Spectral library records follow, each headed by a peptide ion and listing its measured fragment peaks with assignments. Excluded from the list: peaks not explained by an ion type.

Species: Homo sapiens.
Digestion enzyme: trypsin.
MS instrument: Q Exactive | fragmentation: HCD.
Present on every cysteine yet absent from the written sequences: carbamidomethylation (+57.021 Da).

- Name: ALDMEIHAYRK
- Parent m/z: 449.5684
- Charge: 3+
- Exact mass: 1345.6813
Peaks
102.056=5 [imm. E] 104.054=7 [imm. M] 110.072=30 [imm. H] 129.103=11 [y1-H2O] 130.087=3 [y1-NH3] 136.076=3 [imm. Y]
147.113=4 [y1] 157.134=100 [a2] 185.129=17 [b2] 201.124=3 [int LD-CO] 209.104=4 [int HA] 219.080=42 [int DM-CO]
223.156=2 [int IH-CO] 229.119=5 [int LD] 233.096=3 [int ME-CO] 247.075=33 [int DM] 251.151=5 [int IH] 261.091=9 [int ME]
300.157=3 [b3] 303.214=4 [y2] 337.691=29 [y5++] 358.109=2 [int DME-H2O] 362.181=2 [int EIH-H2O] 376.118=30 [int DME]
380.194=2 [int EIH] 394.233=11 [y6++] 458.755=5 [y7++] 466.279=11 [y3] 489.203=4 [int LDME] 520.290=4 [y4-NH3]
524.276=13 [y8++] 528.269=3 [int HAYR] 537.316=38 [y4] 572.785=2 [y9-H2O++] 573.279=4 [y9-NH3++] 581.789=22 [y9++]
638.332=3 [y10++] 657.350=5 [y5-NH3] 674.375=55 [y5] 787.460=20 [y6] 899.481=2 [y7-NH3] 916.502=11 [y7]
Confidence: secure

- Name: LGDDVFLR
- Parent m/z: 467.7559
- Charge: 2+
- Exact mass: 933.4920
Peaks
120.081=36 [imm. F] 143.119=12 [a2] 171.113=18 [b2] 175.119=35 [y1] 219.150=4 [int VF-CO] 247.146=4 [int VF]
258.145=4 [a3] 286.139=4 [b3] 288.083=5 [int GDD] 288.205=11 [y2] 387.149=3 [int GDDV] 401.170=4 [b4]
418.247=5 [y3-NH3] 435.272=27 [y3] 459.235=3 [parent-NH3++] 534.341=39 [y4] 649.365=40 [y5] 764.394=26 [y6]
803.403=5 [y7-H2O] 821.417=100 [y7]
Confidence: secure

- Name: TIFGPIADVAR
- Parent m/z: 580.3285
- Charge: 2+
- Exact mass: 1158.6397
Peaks
120.081=42 [imm. F] 187.145=100 [a2] 215.141=9 [b2] 345.227=11 [y3] 371.219=23 [y7++] 397.214=7 [int PIAD]
531.291=24 [y5] 741.430=24 [y7] 798.449=35 [y8] 945.517=48 [y9]
Confidence: secure